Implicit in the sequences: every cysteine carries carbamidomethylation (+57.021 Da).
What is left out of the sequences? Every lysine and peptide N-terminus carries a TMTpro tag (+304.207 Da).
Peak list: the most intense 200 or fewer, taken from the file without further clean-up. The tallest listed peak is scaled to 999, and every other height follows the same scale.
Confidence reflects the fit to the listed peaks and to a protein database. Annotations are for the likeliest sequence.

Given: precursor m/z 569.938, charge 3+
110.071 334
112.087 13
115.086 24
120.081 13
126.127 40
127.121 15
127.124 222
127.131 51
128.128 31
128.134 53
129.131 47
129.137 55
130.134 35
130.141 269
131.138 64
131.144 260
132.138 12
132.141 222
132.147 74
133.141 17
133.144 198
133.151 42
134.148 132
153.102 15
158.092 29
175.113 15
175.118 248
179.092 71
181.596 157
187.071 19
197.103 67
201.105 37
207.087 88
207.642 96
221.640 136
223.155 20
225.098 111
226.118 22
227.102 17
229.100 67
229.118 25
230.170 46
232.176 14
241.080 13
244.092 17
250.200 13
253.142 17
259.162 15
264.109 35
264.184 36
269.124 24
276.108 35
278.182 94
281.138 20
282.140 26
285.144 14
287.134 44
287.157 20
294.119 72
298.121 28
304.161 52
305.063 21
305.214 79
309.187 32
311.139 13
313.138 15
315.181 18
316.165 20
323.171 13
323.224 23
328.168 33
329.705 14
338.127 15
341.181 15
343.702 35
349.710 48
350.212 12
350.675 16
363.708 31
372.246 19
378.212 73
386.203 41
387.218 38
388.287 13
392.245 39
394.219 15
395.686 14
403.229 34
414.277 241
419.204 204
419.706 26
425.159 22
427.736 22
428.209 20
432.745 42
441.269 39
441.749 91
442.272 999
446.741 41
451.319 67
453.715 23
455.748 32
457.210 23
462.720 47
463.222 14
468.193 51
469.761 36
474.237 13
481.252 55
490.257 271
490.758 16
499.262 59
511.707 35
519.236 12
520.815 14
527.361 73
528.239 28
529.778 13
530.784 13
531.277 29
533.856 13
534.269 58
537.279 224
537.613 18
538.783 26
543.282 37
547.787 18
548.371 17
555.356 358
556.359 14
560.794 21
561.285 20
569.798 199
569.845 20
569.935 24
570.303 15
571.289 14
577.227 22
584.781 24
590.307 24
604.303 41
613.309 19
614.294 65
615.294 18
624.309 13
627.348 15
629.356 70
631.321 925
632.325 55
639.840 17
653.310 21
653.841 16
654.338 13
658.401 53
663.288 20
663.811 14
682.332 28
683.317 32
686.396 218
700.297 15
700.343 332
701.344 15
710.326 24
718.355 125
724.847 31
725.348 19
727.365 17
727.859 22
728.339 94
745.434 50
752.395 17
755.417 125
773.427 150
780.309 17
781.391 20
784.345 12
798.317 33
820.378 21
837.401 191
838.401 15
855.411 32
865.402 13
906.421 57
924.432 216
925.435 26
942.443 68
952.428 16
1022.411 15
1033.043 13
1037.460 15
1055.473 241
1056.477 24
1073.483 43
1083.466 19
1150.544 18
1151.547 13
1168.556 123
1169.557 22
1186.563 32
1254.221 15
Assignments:
* 175.12 = y1
* 304.16 = y2
* 403.23 = y3
* 534.27 = y4
* 631.32 = y5
* 316.17 = y5^2
* 798.32 = y6
* 468.19 = y7^2
* 1022.41 = y8
* 511.71 = y8^2
* 577.23 = y9^2
* 442.27 = b1
* 221.64 = b1^2
* 555.36 = b2
* 278.18 = b2^2
* 686.40 = b3
* 343.70 = b3^2
* 773.43 = b4
* 387.22 = b4^2
* 455.75 = b5^2
* 158.09 = y1-NH3
* 287.13 = y2-NH3
* 386.20 = y3-NH3
* 613.31 = y5-H2O
* 614.29 = y5-NH3
* 700.34 = y6-H3PO4
* 780.31 = y6-H2O
* 350.68 = y6-H3PO4^2
* 837.40 = y7-H3PO4
* 419.20 = y7-H3PO4^2
* 924.43 = y8-H3PO4
* 462.72 = y8-H3PO4^2
* 1055.47 = y9-H3PO4
* 528.24 = y9-H3PO4^2
* 1168.56 = y10-H3PO4
* 584.78 = y10-H3PO4^2
* 755.42 = b4-H2O
* 378.21 = b4-H2O^2
* 446.74 = b5-H2O^2
* 490.26 = b6-H3PO4^2
* 538.78 = b7-H3PO4^2
* 604.30 = b8-H3PO4^2
* 653.84 = b9-H3PO4^2
* 718.36 = b10-H3PO4^2
* 414.28 = a1
* 527.36 = a2
* 658.40 = a3
* 745.43 = a4
* 537.28 = prec-H3PO4^3
* 569.94 = prec^3
* 197.10 = internal-SH-CO
* 201.11 = internal-PM-CO
* 207.09 = internal-SH-H2O
* 225.10 = internal-SH
* 229.10 = internal-PM
* 229.12 = internal-VE
* 305.06 = internal-HS(ph)
* 328.17 = internal-PMV
* 457.21 = internal-PMVE
* 110.07 = imm H
* 112.09 = imm R-NH3
* 305.21 = intact tag
* 126.13 = reporter
* 127.12 = reporter
* 127.12 = reporter
* 127.13 = reporter
* 128.13 = reporter
* 128.13 = reporter
* 129.13 = reporter
* 129.14 = reporter
* 130.13 = reporter
* 130.14 = reporter
* 131.14 = reporter
* 131.14 = reporter
* 132.14 = reporter
* 132.14 = reporter
* 132.15 = reporter
* 133.14 = reporter
* 133.14 = reporter
* 133.15 = reporter
* 134.15 = reporter
* 419.71 = y7-H3PO4^2 M+1
* 463.22 = y8-H3PO4^2 M+1
* 490.76 = b6-H3PO4^2 M+1
* 537.61 = prec-H3PO4^3 M+1
* 556.36 = b2 M+1
* 615.29 = y5-NH3 M+1
* 632.33 = y5 M+1
* 654.34 = b9-H3PO4^2 M+1
* 701.34 = y6-H3PO4 M+1
* 838.40 = y7-H3PO4 M+1
* 925.44 = y8-H3PO4 M+1
* 1056.48 = y9-H3PO4 M+1
* 1169.56 = y10-H3PO4 M+1
Sequence: HIMSHS(ph)PMVER (very high)
Monoisotopic mass: 1706.7958 Da
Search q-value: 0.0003
Source protein: Synaptopodin (Synpo, Q3TA13)
Position in protein: 279-289
Precursor neutral mass: 1706.792 Da

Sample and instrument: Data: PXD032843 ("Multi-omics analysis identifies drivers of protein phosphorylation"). The sample is from Mus musculus. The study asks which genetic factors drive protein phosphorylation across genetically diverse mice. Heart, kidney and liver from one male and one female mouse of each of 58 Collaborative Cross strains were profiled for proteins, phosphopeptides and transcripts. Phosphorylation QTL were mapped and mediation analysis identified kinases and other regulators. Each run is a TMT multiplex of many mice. Sample conditions: strain: Collaborative Cross strains (mixed in multiplex); material: heart; treatment: fasted 6 hours; extract: Fe-NTA phosphopeptide enrichment; multiplexed samples: male and female mice of 58 Collaborative Cross strains plus pooled reference. For digestion, trypsin was used. Fragmentation | HCD.